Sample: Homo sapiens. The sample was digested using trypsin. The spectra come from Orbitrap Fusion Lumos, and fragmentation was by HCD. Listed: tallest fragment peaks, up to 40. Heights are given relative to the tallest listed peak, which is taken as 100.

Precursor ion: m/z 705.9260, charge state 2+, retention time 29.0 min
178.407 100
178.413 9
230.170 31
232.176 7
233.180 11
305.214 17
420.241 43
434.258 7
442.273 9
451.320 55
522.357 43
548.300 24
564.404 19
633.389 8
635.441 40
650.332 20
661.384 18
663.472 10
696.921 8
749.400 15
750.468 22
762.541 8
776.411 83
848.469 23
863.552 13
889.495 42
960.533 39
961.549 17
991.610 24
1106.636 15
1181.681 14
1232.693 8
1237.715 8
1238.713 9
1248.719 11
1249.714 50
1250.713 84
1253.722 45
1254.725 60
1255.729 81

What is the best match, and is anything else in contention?
1. (tmtpro)-DQLDIAK(tmtpro): 0.99

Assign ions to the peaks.
m/z 305.214: tag ion
m/z 420.241: b1
m/z 451.320: y1
m/z 522.357: y2
m/z 548.300: b2
m/z 633.389: a3
m/z 635.441: y3
m/z 661.384: b3
m/z 696.921: prec-H2O^2
m/z 750.468: y4
m/z 776.411: b4
m/z 863.552: y5
m/z 889.495: b5
m/z 960.533: b6
m/z 991.610: y6

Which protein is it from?
Tetratricopeptide repeat protein 27 (TTC27, Q6P3X3), residues 252 to 258.